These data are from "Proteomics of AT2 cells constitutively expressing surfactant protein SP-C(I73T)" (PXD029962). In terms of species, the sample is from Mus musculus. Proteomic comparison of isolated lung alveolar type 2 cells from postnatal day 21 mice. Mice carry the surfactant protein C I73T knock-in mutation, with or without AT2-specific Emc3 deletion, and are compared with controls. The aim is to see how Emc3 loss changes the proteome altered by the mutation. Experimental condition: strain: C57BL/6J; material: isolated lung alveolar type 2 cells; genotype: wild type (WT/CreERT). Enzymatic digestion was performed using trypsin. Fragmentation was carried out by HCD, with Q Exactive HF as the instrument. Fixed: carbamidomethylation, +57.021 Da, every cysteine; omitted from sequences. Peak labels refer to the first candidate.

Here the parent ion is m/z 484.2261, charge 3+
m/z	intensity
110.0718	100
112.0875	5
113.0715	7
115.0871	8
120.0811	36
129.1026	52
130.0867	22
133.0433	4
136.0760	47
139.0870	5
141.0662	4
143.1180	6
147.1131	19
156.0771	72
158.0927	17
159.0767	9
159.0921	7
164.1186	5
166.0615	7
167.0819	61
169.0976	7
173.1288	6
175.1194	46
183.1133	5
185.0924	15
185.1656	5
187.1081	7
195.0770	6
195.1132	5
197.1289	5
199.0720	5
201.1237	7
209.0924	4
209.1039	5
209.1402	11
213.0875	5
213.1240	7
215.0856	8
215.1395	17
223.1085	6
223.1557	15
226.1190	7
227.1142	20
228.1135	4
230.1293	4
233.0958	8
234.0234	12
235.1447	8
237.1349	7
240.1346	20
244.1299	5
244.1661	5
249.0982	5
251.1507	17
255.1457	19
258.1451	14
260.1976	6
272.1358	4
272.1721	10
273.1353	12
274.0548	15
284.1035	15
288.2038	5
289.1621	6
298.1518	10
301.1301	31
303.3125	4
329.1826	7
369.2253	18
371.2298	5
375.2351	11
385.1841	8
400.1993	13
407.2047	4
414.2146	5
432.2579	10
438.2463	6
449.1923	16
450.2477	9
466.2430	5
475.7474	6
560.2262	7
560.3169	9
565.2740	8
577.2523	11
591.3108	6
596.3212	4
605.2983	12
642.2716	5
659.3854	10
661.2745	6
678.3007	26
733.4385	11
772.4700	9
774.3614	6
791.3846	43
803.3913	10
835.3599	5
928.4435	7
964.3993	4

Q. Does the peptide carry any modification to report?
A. None.

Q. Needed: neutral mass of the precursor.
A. First m/z − 1.00728, then × 3: 1449.656 Da.

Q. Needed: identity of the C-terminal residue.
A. Residue: arginine (R).

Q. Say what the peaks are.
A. 175.1194 [y1], 289.1621 [y2], 449.1923 [y3], 577.2523 [y4], 678.3007 [y5], 791.3846 [y6], 928.4435 [y7], 158.0927 [y1-NH3], 272.1358 [y2-NH3], 560.2262 [y4-NH3], 661.2745 [y5-NH3], 774.3614 [y6-NH3], 642.2716 [b5-H2O], 233.0958 [a2], 400.1993 [VYH internal], 414.2146 [YHL internal], 110.0718 [imm. H], 112.0875 [imm. R-NH3], 133.0433 [imm. C(cam)], 136.0760 [imm. Y]

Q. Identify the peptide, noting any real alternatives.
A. EMVYHLTQCNR [firm, 99%]

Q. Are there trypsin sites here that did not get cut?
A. No site was missed.

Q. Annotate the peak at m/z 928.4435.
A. You are looking at y7 at m/z 928.4435, which corresponds to the last 7 residues (HLTQCNR), charge 1+.

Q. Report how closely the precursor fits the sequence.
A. Calculated m/z 484.2237 implies an error of +4.9 ppm.